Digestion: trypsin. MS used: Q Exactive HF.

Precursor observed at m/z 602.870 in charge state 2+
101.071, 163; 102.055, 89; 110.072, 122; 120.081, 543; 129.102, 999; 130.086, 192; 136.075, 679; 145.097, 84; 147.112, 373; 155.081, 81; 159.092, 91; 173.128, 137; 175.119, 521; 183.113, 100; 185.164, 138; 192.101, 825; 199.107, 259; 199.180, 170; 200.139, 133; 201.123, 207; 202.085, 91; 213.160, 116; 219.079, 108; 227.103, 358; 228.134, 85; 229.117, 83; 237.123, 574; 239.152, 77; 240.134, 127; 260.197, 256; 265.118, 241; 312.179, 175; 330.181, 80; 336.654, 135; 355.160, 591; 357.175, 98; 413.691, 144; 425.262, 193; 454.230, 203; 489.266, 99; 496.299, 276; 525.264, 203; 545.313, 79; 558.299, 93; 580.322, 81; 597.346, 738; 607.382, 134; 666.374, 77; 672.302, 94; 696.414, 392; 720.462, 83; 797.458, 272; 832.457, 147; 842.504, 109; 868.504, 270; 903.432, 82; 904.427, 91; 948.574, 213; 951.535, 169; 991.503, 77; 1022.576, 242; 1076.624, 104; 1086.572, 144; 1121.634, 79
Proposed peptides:
1. KQDIIFSILK [almost certain]
Modified residues: none | Formula: C57H97N13O15 | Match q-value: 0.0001
Assignments:
101.071  Imm-Q
120.081  Imm-F
129.102  y1-H2O
130.086  y1-NH3
147.112  y1
239.152  b2-H2O
240.134  b2-NH3
260.197  y2
355.160  b3-NH3
357.175  int(QDI)
489.266  int(DIIF)
607.382  y5
720.462  y6
832.457  b7
948.574  y8
1076.624  y9
Probable co-eluting peptide: YTPEQVAM[Oxidation]ATVTALHR, charge 3, m/z 601.97; its peaks: y1 175.119, b2 265.118, y2 312.179, y3 425.262, y4 496.299, y5 597.346, y6 696.414, y7 797.458, y8 868.504, y10 1086.572